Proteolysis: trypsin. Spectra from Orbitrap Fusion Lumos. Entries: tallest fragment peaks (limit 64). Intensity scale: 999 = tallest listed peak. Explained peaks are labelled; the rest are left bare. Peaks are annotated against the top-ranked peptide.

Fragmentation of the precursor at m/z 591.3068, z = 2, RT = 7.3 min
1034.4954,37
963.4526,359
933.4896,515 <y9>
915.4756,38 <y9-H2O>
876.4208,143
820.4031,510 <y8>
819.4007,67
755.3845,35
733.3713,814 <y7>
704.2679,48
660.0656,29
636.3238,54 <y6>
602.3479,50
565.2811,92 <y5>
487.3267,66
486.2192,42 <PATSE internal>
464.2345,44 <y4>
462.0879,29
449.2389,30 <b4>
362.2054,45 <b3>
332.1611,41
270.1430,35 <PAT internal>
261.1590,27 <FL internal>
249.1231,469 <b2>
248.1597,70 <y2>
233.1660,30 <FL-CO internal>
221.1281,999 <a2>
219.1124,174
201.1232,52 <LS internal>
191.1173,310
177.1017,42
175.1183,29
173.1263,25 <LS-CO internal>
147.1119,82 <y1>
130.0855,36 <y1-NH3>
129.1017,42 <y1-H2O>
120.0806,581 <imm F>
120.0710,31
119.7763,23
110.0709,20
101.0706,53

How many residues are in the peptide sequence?
Its length is 11 residues.

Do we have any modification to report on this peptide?
The answer is no.

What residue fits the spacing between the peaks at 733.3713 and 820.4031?
Subtraction gives 87.0318, which matches the residue mass of serine (S) (87.0320).

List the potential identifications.
1. TFLSPATSETK (almost certain)